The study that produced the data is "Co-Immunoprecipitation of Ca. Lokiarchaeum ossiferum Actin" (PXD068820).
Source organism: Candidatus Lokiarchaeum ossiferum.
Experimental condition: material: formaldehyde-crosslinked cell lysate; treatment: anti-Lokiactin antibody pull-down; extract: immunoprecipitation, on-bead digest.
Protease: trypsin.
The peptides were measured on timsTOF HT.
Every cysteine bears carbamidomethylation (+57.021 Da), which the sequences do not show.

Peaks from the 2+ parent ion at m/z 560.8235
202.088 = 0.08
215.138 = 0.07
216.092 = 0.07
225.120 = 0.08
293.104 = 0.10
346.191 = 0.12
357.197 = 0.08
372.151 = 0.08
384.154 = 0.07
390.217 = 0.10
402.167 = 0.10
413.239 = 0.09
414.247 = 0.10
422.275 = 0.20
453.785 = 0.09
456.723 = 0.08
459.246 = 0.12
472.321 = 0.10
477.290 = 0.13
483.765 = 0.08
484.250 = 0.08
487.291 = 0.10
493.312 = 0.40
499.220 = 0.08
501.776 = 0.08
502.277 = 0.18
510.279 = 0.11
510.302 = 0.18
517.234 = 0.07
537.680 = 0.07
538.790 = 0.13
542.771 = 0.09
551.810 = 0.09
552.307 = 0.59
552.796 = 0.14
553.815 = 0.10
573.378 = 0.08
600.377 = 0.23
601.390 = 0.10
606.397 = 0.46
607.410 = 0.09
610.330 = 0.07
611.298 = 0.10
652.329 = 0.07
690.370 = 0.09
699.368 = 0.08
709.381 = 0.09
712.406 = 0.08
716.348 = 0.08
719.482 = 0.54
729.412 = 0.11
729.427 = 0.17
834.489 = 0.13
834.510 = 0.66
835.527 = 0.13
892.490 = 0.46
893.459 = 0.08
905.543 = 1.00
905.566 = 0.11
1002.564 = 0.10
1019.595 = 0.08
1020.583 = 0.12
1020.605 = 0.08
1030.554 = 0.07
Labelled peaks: 422.275 y3 +FKK | 493.312 y4 +A | 606.397 y5 +I | 719.482 y6 +L | 834.510 y7 +D | 905.543 y8 +A | 1019.595 y9 +N | 510.302 y9²⁺ | 402.167 b4 | 699.368 b7 +LIA | 1002.564 y9-NH3 | 501.776 y9-NH3²⁺ | 384.154 b4-H2O | 610.330 b6-H2O | 611.298 b6-NH3 | 551.810 precursor-H2O²⁺ | 552.307 precursor-NH3²⁺ | 413.239 internal ADLI | 1020.605 y9+i
First choice: TNADLIAFKK
Match probability: 0.99
Modified residues: none
Formula: C51H85N13O15
Explained intensity: 50%
Bond coverage: 7 of 9
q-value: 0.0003
From protein: Chromosome partition protein Smc (NEF87_000731, A0ABY6HPH9)
Location: 365-374
Observed mass: 1119.632 Da